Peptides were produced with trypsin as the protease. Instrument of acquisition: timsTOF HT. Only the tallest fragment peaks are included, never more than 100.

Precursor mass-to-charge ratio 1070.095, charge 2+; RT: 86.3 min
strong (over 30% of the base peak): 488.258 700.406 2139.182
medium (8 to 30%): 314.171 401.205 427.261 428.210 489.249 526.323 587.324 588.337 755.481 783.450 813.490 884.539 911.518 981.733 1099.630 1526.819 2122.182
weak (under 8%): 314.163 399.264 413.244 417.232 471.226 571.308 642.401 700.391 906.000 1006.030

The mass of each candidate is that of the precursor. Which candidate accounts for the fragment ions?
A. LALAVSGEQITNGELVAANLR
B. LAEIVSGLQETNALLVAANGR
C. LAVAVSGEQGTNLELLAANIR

B: LAEIVSGLQETNALLVAANGR. A count of matched b and y ions gives 0 for A, 12 for B and 0 for C.

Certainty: 99%
Peak assignments: y5 at 488.26; y6 at 587.32; y7 at 700.41; y8 at 813.49; y9 at 884.54; y11 at 1099.63; y15 at 1526.82; b3 at 314.17; b4 at 427.26; b5 at 526.32; b8 at 783.45; b9 at 911.52; y5-NH3 at 471.23; precursor at 2139.18; int. GLQE at 428.21